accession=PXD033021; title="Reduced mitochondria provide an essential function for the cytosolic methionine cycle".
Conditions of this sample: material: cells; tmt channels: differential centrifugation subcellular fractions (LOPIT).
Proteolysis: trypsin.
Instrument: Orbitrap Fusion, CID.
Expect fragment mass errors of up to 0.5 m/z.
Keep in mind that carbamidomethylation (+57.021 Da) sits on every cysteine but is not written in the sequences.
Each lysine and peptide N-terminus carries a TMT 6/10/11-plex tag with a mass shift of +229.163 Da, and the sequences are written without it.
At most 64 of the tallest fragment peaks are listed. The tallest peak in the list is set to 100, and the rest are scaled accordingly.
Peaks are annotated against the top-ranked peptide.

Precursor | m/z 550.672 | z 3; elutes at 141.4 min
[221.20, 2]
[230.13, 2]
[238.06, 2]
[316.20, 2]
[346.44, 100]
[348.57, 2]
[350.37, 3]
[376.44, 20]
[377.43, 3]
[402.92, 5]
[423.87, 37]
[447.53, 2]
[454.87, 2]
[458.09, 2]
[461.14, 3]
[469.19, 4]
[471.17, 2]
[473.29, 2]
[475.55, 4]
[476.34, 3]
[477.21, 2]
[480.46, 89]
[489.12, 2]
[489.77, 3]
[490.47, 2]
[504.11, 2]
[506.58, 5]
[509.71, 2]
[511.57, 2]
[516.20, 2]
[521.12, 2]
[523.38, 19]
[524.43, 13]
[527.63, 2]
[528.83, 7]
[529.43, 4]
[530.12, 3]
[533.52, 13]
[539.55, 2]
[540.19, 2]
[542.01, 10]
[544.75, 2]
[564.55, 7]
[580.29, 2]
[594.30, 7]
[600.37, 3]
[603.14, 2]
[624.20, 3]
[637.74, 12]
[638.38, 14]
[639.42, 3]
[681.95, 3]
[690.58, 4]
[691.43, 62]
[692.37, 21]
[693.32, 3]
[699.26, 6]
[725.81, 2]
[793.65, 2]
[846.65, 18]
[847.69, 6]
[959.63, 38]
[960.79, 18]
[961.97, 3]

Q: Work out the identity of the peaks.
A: y1 = 376.44 | y2 = 523.38 | y3 = 594.30 | y4 = 691.43 | y4++ = 346.44 | y5++ = 402.92 | b3 = 600.37 | b5 = 846.65 | b5++ = 423.87 | b6 = 959.63 | b6++ = 480.46 | b7++ = 528.83 | b8++ = 564.55 | y1 iso1 = 377.43 | y4 iso1 = 692.37 | b5 iso1 = 847.69 | b6 iso1 = 960.79

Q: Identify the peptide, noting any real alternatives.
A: {"EIQVFLPAFK": "firm"}